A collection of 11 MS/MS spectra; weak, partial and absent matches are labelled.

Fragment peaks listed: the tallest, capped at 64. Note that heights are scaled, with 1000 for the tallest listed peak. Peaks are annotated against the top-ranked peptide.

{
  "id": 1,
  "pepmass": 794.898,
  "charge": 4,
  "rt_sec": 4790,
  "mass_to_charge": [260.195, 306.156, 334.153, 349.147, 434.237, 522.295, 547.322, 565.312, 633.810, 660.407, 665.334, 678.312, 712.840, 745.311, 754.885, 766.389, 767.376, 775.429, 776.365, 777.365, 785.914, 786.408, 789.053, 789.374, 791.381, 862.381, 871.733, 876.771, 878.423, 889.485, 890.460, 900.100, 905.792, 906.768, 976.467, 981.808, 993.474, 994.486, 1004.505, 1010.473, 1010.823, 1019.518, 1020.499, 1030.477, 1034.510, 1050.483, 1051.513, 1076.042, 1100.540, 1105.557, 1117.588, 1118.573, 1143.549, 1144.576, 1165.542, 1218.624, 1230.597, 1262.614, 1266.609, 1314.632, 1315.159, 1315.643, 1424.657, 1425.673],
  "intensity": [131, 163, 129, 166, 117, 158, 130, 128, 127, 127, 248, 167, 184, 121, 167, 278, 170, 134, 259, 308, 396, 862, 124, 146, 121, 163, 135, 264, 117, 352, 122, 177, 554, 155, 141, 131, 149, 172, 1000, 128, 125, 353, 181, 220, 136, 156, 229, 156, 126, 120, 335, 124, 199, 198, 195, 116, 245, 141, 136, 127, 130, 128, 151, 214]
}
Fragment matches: 349.147 [b3] | 712.840 [y12^2] | 876.771 [y23^3] | 905.792 [y24^3] | 1019.518 [y18^2] | 1030.477 [y8] | 1076.042 [y19^2] | 1143.549 [y9] | 1144.576 [y20^2] | 1230.597 [y10] | 1314.632 [y23^2] | 1424.657 [y12]
Ranked matches:
#1 FSNISPENHISLTNVVGHSLGC[Propionamide]TWHSLR - 30%

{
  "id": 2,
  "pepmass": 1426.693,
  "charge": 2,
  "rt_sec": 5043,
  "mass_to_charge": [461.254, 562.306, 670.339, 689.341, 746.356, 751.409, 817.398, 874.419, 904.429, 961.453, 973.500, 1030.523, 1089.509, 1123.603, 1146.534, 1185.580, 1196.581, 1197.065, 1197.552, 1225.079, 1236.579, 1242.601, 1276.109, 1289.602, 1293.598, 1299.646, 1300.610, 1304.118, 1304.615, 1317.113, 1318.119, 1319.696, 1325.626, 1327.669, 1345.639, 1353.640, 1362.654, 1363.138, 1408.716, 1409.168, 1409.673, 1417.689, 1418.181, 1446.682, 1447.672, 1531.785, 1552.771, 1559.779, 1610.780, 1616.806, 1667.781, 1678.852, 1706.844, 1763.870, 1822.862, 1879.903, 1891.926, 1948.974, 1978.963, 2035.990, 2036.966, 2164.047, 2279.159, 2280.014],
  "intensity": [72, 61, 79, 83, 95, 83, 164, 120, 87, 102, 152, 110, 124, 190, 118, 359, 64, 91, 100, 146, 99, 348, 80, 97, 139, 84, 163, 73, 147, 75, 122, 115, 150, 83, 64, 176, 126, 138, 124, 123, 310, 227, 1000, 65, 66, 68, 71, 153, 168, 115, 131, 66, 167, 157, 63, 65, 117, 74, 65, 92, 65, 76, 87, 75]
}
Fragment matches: no assignments
Ranked matches: unidentified

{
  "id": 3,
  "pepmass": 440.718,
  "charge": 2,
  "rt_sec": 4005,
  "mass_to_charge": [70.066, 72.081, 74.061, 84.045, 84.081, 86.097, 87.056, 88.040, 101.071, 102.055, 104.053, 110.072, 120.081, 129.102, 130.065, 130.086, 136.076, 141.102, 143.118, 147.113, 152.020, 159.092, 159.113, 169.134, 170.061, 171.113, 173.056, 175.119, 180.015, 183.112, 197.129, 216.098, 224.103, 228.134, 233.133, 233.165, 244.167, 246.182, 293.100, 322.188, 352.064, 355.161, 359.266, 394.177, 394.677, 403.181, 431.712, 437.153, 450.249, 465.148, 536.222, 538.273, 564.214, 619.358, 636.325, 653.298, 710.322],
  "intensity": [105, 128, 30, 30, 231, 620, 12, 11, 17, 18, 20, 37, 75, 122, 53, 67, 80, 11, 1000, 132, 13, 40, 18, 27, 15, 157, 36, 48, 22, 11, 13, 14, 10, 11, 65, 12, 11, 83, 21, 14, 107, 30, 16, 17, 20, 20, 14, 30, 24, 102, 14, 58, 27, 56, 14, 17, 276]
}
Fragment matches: no assignments
Ranked matches: unidentified

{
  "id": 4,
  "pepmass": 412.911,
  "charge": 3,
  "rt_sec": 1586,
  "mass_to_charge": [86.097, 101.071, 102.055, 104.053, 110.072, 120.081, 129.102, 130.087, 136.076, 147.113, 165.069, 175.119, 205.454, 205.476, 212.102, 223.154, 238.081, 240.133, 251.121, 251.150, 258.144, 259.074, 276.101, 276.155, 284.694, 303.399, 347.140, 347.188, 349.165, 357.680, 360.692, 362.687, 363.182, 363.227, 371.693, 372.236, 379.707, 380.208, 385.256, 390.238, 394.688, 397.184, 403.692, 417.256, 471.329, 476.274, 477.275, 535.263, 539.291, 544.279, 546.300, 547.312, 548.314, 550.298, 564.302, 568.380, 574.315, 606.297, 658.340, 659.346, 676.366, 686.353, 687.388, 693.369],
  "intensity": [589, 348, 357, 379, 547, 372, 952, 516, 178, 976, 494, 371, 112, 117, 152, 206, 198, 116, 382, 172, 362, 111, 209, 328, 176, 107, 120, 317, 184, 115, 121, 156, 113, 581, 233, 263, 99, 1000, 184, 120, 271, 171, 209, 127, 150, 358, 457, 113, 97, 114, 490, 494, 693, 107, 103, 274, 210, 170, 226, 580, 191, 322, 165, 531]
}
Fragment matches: 101.071 [imm(Q)] | 102.055 [imm(E)] | 129.102 [y1-H2O] | 130.087 [y1-NH3] | 147.113 [y1] | 284.694 [y5^2] | 471.329 [y4] | 539.291 [b5] | 568.380 [y5]
Ranked matches:
#1 NKAPQEPPVKK picked at isotope +1 - 65%
#2 HLREKPSLEK - 10%
The fragments do not clearly separate these candidates.

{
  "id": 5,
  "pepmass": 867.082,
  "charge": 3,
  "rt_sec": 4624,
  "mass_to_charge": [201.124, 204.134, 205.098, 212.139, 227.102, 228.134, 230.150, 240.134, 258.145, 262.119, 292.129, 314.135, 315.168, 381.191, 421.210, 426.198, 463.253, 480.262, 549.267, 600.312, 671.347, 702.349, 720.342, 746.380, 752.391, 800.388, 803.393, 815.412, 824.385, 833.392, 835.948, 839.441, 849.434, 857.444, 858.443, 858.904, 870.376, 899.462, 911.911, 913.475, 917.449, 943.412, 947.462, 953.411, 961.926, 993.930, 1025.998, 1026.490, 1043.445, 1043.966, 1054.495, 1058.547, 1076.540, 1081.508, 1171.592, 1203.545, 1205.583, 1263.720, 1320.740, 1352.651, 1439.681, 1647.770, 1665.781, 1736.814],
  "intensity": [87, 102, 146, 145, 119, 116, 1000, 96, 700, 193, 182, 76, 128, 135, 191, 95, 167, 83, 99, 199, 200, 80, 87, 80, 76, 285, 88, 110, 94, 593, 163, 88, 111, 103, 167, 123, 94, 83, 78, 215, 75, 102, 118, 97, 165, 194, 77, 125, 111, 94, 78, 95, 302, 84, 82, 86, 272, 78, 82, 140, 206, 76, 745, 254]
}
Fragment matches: 227.102 [int PE] | 228.134 [int AGV] | 230.150 [a2] | 240.134 [b2-H2O] | 258.145 [b2] | 292.129 [int YQ] | 314.135 [int PES] | 315.168 [int SAGV] | 421.210 [b3] | 463.253 [y5] | 549.267 [b4] | 600.312 [y6] | 671.347 [y7] | 720.342 [y13^2] | 800.388 [y8] | 824.385 [y15-H2O^2] | 833.392 [y15^2] | 913.475 [y9] | 1025.998 [y20^2] | 1076.540 [y10] | 1081.508 [y21-NH3^2] | 1205.583 [y11] | 1352.651 [y12] | 1439.681 [y13] | 1647.770 [y15-H2O] | 1665.781 [y15] | 1736.814 [y16]
Ranked matches:
#1 [Carbamidomethyl]-SLYQSAGVAPESFEYIEAHGTGTK - 75%

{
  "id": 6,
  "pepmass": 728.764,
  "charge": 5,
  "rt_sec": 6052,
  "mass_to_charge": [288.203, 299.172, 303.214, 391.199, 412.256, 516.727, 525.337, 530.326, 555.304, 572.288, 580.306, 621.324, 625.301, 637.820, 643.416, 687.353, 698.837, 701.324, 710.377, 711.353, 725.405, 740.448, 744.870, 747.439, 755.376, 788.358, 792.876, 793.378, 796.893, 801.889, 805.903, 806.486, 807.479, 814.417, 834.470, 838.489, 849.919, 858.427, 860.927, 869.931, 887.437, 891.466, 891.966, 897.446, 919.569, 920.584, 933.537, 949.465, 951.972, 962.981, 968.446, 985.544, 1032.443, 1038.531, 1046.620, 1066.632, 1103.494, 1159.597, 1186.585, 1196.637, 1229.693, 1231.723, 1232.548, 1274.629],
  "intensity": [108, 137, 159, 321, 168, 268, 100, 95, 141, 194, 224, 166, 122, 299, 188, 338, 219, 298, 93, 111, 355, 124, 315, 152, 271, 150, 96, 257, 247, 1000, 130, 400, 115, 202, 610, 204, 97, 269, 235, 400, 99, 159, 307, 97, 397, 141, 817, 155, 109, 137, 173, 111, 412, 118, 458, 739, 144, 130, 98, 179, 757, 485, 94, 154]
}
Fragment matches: 303.214 [y2] | 555.304 [y4] | 572.288 [b5] | 580.306 [y9^2] | 625.301 [b11^2] | 637.820 [y10^2] | 687.353 [y11^2] | 698.837 [b12^2] | 701.324 [b6] | 725.405 [y6] | 744.870 [y12^2] | 755.376 [b13^2] | 792.876 [y13-H2O^2] | 793.378 [y13-NH3^2] | 796.893 [b14-H2O^2] | 801.889 [y13^2] | 805.903 [b14^2] | 838.489 [y7] | 849.919 [y14-NH3^2] | 858.427 [y14^2] | 860.927 [b15-H2O^2] | 869.931 [b15^2] | 897.446 [b8] | 1159.597 [y9] | 1274.629 [y10]
Ranked matches:
#1 FPNNVEPVTNHFITQWLNDVDC[Propionamide]FLGLHDRK - 75%

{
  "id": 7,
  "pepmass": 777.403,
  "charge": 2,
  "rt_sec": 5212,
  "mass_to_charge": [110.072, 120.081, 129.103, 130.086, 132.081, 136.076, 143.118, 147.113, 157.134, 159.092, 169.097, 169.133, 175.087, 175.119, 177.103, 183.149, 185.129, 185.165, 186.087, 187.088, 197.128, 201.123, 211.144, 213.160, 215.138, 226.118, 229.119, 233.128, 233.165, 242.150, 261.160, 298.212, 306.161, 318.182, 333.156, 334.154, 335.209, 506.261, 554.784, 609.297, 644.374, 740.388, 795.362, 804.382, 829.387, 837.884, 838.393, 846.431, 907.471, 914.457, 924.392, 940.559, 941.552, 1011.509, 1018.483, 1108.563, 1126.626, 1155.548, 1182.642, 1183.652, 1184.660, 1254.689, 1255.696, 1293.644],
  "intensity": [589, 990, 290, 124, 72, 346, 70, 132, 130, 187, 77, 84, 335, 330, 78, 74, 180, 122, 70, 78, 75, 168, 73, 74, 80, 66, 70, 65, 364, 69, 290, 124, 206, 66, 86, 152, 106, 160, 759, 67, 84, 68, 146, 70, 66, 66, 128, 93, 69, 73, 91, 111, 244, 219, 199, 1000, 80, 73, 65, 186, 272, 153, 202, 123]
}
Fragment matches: 120.081 [imm(F)] | 175.119 [y1] | 233.165 [a2] | 261.160 [b2] | 318.182 [b3] | 333.156 [int FGQ] | 506.261 [y8^2] | 554.784 [y9^2] | 914.457 [y7] | 1011.509 [y8] | 1108.563 [y9] | 1293.644 [y11]
Ranked matches:
#1 LFGQPPC[Propionamide]AFVTFR - 70%

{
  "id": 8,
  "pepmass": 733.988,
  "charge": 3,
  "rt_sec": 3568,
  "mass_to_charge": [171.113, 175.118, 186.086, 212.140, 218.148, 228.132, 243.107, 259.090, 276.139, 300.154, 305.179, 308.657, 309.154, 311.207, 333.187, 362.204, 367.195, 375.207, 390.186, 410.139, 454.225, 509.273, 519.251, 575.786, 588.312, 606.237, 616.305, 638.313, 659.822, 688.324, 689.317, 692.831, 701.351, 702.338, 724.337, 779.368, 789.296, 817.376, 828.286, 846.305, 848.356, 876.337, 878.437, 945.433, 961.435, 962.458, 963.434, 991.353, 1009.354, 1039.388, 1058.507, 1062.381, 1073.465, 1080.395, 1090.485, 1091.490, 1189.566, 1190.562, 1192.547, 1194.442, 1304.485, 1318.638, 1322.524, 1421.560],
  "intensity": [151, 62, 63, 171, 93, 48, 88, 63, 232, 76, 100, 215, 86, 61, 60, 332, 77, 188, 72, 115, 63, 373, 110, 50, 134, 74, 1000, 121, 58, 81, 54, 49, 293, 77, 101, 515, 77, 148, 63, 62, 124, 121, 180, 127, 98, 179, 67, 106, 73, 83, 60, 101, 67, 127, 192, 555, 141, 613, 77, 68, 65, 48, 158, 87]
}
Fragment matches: 175.118 [y1] | 186.086 [int AGG] | 243.107 [int GGQ] | 259.090 [b2] | 308.657 [y6^2] | 333.187 [y3] | 390.186 [y7^2] | 519.251 [y5] | 616.305 [y6] | 779.368 [y7] | 828.286 [b6-H2O] | 846.305 [b6] | 878.437 [y8] | 991.353 [b7-H2O] | 1009.354 [b7] | 1062.381 [b8-H2O] | 1080.395 [b8] | 1194.442 [b10] | 1304.485 [b11-H2O] | 1322.524 [b11] | 1421.560 [b12]
Ranked matches:
#1 EEE[Methyl]C[Carbamidomethyl]HFYAGGQVYPGEASR - 75%
#2 E[Methyl]EEC[Carbamidomethyl]HFYAGGQVYPGEASR - 5%
#3 EE[Methyl]EC[Carbamidomethyl]HFYAGGQVYPGEASR - 5%
Same sequence; the site is what is uncertain.

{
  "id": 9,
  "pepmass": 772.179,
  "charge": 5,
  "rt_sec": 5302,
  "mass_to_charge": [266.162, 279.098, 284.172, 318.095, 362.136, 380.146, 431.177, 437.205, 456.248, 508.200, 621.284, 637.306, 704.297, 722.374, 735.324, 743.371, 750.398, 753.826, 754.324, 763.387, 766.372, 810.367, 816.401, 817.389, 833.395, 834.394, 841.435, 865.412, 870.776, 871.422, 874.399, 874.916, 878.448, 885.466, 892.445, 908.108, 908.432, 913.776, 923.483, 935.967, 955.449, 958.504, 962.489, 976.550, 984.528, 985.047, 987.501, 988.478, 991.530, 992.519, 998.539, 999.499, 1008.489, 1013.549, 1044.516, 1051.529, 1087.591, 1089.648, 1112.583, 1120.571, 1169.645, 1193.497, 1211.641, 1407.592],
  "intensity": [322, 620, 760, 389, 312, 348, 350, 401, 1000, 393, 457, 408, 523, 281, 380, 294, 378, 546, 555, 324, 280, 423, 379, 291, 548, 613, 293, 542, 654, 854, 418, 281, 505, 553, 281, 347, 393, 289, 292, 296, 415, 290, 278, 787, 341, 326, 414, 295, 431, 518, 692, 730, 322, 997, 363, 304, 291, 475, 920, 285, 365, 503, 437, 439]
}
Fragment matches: 266.162 [y2-H2O] | 279.098 [b2] | 284.172 [y2] | 362.136 [b3-H2O] | 380.146 [b3] | 456.248 [int QIVD] | 508.200 [b4] | 621.284 [b5] | 704.297 [y11^2] | 735.324 [b6] | 743.371 [y6] | 753.826 [y12^2] | 754.324 [y12^2+i] | 810.367 [y13^2] | 816.401 [b7-H2O] | 817.389 [b7-NH3] | 834.394 [b7] | 865.412 [y14-H2O^2] | 870.776 [y22^3] | 874.399 [y14^2] | 913.776 [y23^3] | 955.449 [y8-CH4SO] | 987.501 [y16^2] | 1008.489 [y26^3] | 1044.516 [y17^2] | 1193.497 [y9] | 1407.592 [y11]
Ranked matches:
#1 DYTQINVGNLELSANHNILQIVDVC[Propionamide]M[Oxidation]ESEKDHK - 70%

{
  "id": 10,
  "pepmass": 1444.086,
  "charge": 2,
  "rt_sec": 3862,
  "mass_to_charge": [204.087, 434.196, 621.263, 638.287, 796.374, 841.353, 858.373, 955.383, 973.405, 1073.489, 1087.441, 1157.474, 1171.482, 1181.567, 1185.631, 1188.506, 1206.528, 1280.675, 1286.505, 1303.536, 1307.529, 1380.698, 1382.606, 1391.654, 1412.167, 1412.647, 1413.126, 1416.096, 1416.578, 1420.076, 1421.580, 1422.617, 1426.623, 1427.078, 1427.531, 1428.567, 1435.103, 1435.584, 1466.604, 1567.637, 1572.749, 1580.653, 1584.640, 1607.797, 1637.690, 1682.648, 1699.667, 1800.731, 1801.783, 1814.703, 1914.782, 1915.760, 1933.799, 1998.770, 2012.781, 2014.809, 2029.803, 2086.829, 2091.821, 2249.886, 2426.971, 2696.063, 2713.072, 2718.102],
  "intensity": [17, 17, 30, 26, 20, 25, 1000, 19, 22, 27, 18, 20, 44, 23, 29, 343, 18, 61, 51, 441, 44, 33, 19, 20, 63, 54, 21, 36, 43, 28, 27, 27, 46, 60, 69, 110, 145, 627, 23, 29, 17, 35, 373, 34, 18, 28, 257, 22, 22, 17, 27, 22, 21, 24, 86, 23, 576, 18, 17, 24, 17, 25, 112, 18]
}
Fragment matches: 434.196 [y4] | 621.263 [y6-NH3] | 638.287 [y6] | 796.374 [b8] | 841.353 [y8-NH3] | 858.373 [y8] | 955.383 [y9-H2O] | 973.405 [y9] | 1073.489 [b11] | 1087.441 [y10] | 1171.482 [b12-NH3] | 1188.506 [b12] | 1286.505 [b13-NH3] | 1303.536 [b13] | 1307.529 [y12] | 1421.580 [y13] | 1435.103 [precursor-H2O^2] | 1435.584 [precursor-NH3^2] | 1466.604 [b14] | 1567.637 [y14-NH3] | 1580.653 [b15] | 1584.640 [y14] | 1637.690 [b16] | 1682.648 [y15-NH3] | 1699.667 [y15] | 1800.731 [b17] | 1814.703 [y16] | 1914.782 [b18] | 2012.781 [b19-NH3] | 2029.803 [b19] | 2086.829 [b20] | 2091.821 [y19] | 2249.886 [b21] | 2696.063 [b26-NH3] | 2713.072 [b26]
Ranked matches:
#1 R[Methyl]GAYGGGYGGYDDYNGYNDGYGFGSDR - 80%

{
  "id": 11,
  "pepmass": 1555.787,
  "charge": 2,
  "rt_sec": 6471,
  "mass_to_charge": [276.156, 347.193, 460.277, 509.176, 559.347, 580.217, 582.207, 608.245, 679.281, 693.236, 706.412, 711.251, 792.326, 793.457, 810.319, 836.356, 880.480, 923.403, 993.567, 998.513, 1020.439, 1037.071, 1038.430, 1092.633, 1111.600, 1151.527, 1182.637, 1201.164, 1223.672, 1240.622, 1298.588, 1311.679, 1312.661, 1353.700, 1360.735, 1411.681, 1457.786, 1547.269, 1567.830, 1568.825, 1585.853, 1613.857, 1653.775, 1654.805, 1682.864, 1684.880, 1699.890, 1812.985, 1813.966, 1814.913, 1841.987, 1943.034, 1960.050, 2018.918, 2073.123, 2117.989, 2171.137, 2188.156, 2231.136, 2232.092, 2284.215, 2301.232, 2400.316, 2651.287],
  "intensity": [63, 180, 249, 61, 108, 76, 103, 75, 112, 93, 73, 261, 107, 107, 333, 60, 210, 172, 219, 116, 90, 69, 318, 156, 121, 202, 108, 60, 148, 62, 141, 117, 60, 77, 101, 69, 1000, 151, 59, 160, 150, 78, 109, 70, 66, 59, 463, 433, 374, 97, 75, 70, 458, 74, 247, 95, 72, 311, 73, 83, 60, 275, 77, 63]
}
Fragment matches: 276.156 [y2] | 347.193 [y3] | 460.277 [y4] | 559.347 [y5] | 706.412 [y6] | 793.457 [y7] | 880.480 [y8] | 993.567 [y9] | 1037.071 [y18^2] | 1092.633 [y10] | 1223.672 [y11] | 1360.735 [y12] | 1457.786 [y13] | 1567.830 [y14-H2O] | 1568.825 [y14-NH3] | 1585.853 [y14] | 1682.864 [y15-NH3] | 1699.890 [y15] | 1812.985 [y16] | 1943.034 [y17-NH3] | 1960.050 [y17] | 2073.123 [y18] | 2171.137 [y19-NH3] | 2188.156 [y19] | 2284.215 [y20-NH3] | 2301.232 [y20] | 2400.316 [y21]
Ranked matches:
#1 M[Oxidation]ASC[Carbamidomethyl]LEVLDLFLNQPHMVLSSFVLAEK picked at isotope +3 - 99%

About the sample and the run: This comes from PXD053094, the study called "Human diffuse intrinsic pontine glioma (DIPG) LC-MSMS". The sample under study is from Homo sapiens. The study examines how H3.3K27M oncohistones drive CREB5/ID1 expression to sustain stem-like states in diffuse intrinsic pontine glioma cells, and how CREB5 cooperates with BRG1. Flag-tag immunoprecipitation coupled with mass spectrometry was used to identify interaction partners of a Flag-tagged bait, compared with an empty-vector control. Experimental condition: material: anti-Flag immunoprecipitate from whole-cell lysate; extract: Flag affinity pull-down, SDS-PAGE gel bands. Digestion of the proteins employed trypsin. Mass spectrometer: Q Exactive HF. Fragmentation method: HCD.